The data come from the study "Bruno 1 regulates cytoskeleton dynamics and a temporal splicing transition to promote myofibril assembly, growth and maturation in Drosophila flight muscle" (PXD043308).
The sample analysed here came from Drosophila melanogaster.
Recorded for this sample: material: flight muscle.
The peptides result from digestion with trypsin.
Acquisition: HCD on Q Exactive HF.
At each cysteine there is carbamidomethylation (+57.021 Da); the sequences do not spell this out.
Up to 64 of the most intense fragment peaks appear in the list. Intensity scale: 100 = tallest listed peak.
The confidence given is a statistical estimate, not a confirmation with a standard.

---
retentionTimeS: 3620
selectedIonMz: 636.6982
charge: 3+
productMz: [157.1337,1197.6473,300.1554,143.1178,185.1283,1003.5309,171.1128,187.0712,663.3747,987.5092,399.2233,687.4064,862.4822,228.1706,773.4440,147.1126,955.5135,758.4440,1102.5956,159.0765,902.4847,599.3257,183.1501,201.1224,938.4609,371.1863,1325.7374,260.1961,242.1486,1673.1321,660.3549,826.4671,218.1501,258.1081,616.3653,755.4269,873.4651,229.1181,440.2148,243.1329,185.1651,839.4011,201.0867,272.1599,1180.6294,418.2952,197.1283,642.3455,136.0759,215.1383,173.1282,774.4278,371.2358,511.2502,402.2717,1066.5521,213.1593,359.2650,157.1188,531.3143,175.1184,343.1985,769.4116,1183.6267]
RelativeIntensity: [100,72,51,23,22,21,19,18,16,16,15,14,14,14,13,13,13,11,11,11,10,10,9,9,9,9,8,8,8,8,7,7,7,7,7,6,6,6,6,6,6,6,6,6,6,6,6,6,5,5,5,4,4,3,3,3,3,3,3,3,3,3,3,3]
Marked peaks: y1 +K (147.1126) | y2 +I (260.1961) | y3 +V (359.2650) | y5 +QE (616.3653) | y6 +A (687.4064) | y7 +A (758.4440) | y8 +D (873.4651) | y9 +N (987.5092) | y11 +PI (1197.6473) | y11^2+ (599.3257) | y12 +K (1325.7374) | y12^2+ (663.3747) | y16^2+ (862.4822) | b2 +AI (185.1283) | b3 +G (242.1486) | y11-NH3 (1180.6294) | a2 (157.1337) | IG-CO internal (143.1178) | GE-CO internal (159.0765) | IG internal (171.1128) | IV-CO internal (185.1651) | GE internal (187.0712) | EV-CO internal (201.1224) | IV internal (213.1593) | EI-CO internal (215.1383) | VK internal (228.1706) | EV internal (229.1181) | EI internal (243.1329) | QE internal (258.1081) | IGE internal (300.1554) | GEIV internal (399.2233) | PIND internal (440.2148) | PINDA internal (511.2502)
Shortlist: {"AIGEIVKPINDAAQEVIK": "confident, 99%"}
Mods: none
Molecular formula: C85H146N22O27
Calculated mass: 1907.0728 Da
Matched intensity: 72%
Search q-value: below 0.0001
Protein's organism: Drosophila melanogaster
Precursor neutral mass: 1907.073 Da